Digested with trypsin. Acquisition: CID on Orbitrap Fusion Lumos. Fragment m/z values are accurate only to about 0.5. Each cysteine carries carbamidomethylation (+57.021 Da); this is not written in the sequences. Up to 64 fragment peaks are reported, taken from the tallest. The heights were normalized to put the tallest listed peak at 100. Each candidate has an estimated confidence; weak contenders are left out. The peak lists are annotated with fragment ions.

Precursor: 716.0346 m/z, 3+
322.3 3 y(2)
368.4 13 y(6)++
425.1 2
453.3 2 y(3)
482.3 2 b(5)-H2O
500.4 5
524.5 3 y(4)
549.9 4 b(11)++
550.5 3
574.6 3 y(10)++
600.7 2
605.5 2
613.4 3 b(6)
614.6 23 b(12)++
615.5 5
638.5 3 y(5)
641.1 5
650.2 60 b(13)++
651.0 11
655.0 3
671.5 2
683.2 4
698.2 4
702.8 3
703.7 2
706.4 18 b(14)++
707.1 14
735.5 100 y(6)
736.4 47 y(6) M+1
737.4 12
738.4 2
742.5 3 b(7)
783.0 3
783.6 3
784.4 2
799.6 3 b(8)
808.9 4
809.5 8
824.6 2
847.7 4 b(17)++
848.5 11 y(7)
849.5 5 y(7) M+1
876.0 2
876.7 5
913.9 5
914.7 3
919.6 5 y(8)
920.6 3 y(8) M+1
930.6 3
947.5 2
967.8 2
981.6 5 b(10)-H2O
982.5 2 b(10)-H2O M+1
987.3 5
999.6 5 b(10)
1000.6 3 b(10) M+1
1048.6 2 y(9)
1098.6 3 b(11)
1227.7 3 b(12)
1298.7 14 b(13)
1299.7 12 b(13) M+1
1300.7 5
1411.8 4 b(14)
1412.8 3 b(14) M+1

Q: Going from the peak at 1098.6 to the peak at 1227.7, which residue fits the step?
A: The distance between the peaks is 129.1, which fits the residue mass of glutamate (E), 129.0.

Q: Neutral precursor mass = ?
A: The calculation (m/z − 1.00728) × 3 returns 2145.082 Da.

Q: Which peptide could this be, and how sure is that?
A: {"EGALELEGTVVEALPNAMFR": "almost certain"}

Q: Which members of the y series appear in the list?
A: y2, y3, y4, y5, y6, y7, y8, y9 and y10.